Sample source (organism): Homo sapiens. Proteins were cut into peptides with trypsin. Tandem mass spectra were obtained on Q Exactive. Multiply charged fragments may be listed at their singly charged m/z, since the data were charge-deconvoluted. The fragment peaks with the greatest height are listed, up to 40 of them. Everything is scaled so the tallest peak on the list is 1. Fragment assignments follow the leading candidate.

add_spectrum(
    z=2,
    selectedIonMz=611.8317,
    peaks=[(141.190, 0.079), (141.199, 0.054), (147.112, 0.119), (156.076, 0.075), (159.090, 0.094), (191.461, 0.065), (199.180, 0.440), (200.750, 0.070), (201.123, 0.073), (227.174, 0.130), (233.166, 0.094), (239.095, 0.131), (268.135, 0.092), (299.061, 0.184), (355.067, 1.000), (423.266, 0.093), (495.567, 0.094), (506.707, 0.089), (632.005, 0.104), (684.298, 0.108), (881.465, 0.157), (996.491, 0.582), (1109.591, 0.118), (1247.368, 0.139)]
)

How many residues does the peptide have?
Residue count: 10.

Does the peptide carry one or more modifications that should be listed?
Modifications to report: none.

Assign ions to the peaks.
y1 147.112, y3 423.266, y7 881.465, y8 996.491, y9 1109.591, b2 227.174, a2 199.180

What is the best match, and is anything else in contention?
LLDTELDLYK, 99%

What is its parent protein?
RNA-binding protein 26 (RBM26, Q5T8P6), residues 814 to 823.

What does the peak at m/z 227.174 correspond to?
The m/z 227.174 peak is b2, meaning the first 2 residues (LL), charge 1+.